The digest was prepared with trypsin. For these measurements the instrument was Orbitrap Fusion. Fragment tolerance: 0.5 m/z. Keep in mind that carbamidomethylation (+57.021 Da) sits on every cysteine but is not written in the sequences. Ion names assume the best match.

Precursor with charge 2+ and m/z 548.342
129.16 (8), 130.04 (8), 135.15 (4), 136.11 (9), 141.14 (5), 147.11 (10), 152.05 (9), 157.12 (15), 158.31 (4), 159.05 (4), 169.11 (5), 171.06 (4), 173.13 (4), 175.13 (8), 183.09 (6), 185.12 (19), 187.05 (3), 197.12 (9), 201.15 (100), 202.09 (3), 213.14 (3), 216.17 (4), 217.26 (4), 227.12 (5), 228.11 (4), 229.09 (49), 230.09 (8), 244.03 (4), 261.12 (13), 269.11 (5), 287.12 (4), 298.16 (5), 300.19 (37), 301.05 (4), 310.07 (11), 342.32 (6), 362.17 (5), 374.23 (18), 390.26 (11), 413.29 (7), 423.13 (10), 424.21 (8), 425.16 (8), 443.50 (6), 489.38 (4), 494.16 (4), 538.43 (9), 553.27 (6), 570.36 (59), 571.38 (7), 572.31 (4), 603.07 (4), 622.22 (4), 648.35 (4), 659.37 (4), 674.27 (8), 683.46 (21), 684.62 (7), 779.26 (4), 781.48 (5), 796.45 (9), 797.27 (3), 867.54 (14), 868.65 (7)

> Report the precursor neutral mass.
Mass (neutral) 1094.669 Da, computed as (m/z − 1.00728) × 2.

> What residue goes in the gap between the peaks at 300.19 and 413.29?
A residue mass of 113.08, that of leucine or isoleucine (L/I), matches the observed gap of 113.10.

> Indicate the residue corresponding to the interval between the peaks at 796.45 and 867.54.
The interval measures 71.09 and matches alanine (A), residue mass 71.04.

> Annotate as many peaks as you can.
{"147.11": "y1 +K", "261.12": "y2 +N", "374.23": "y3 +L", "570.36": "y5 +PV", "683.46": "y6 +I", "796.45": "y7 +I", "867.54": "y8 +A", "229.09": "b2 +DL", "300.19": "b3 +A", "413.29": "b4 +I", "129.16": "y1-H2O", "201.15": "a2", "571.38": "y5+i", "684.62": "y6+i", "797.27": "y7+i", "868.65": "y8+i"}

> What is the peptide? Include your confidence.
DLAIIPVLNK [99%]

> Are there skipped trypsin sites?
No missed cleavages.